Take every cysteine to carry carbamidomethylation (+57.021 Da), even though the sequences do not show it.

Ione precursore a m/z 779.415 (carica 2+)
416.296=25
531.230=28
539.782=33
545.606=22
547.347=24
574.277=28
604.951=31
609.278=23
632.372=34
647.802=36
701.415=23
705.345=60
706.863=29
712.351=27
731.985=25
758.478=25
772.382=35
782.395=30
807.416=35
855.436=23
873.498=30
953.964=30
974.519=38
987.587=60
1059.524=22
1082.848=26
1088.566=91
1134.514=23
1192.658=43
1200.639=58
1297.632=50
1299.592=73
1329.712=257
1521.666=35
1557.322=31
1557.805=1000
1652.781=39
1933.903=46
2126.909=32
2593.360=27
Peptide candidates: {"LDLQNNDISELRK": 0.80}
Neutral mass: 1556.815 Da
Ion assignments:
416.296=25 <y3>
531.230=28 <?>
539.782=33 <?>
545.606=22 <?>
547.347=24 <?>
574.277=28 <?>
604.951=31 <?>
609.278=23 <?>
632.372=34 <y5>
647.802=36 <?>
701.415=23 <?>
705.345=60 <?>
706.863=29 <?>
712.351=27 <?>
731.985=25 <?>
758.478=25 <?>
772.382=35 <?>
782.395=30 <?>
807.416=35 <?>
855.436=23 <?>
873.498=30 <?>
953.964=30 <?>
974.519=38 <y8>
987.587=60 <?>
1059.524=22 <?>
1082.848=26 <?>
1088.566=91 <y9>
1134.514=23 <?>
1192.658=43 <?>
1200.639=58 <?>
1297.632=50 <?>
1299.592=73 <?>
1329.712=257 <y11>
1521.666=35 <?>
1557.322=31 <?>
1557.805=1000 <?>
1652.781=39 <?>
1933.903=46 <?>
2126.909=32 <?>
2593.360=27 <?>

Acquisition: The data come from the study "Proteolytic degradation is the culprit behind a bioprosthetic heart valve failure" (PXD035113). Organism: Homo sapiens. Peptides were produced with trypsin as the protease. MS used: maXis.